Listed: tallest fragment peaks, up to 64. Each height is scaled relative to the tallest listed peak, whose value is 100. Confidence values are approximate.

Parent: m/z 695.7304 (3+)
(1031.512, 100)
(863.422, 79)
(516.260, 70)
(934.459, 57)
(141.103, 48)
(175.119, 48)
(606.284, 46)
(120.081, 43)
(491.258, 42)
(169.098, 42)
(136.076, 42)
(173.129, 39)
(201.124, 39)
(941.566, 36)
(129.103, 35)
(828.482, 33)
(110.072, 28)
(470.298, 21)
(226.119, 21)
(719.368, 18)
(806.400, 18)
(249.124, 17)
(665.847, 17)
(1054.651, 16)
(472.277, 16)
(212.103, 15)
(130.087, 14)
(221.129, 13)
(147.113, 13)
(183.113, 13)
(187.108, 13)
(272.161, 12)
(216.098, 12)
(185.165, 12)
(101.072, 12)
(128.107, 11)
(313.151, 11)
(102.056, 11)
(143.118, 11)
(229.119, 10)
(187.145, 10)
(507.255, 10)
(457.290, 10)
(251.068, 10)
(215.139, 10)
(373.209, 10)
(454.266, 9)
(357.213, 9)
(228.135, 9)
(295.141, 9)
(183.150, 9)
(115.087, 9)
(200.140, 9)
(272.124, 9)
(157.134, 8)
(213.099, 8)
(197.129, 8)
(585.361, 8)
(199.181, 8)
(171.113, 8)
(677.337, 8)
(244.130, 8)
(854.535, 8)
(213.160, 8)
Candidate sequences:
#1 VTTGLIKDILPAGSIDNTTR, 99%
Modified residues: none
Error: +10.4 ppm
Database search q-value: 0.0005
Precursor neutral mass: 2084.169 Da
Residues the ladder does not order: V1-T2, T3-L5, K7-D8, N17-T19
Peak annotations: y1 (175.12) | y4 (491.26) | y5 (606.28) | y6 (719.37) | y7 (806.40) | y8 (863.42) | y9 (934.46) | y10 (1031.51) | y10^2 (516.26) | b2 (201.12) | b5 (472.28) | b6 (585.36) | b8 (828.48) | b9 (941.57) | b10 (1054.65) | y10-H2O^2 (507.26) | b2-H2O (183.11) | b5-H2O (454.27) | a2 (173.13) | int. PA-CO (141.10) | int. GL-CO (143.12) | int. PA (169.10) | int. GL (171.11) | int. NT (216.10) | int. PAG (226.12) | int. DI (229.12) | int. KD (244.13) | int. TGL (272.16) | int. PAGS (313.15) | int. IKD (357.21) | int. TTGL (373.21) | int. LIKD (470.30)

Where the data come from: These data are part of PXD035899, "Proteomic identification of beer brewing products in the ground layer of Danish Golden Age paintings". Sample conditions: material: painting ground layer (canvas). Peptides were produced with trypsin as the protease. Spectra were recorded on Q Exactive HF using HCD fragmentation.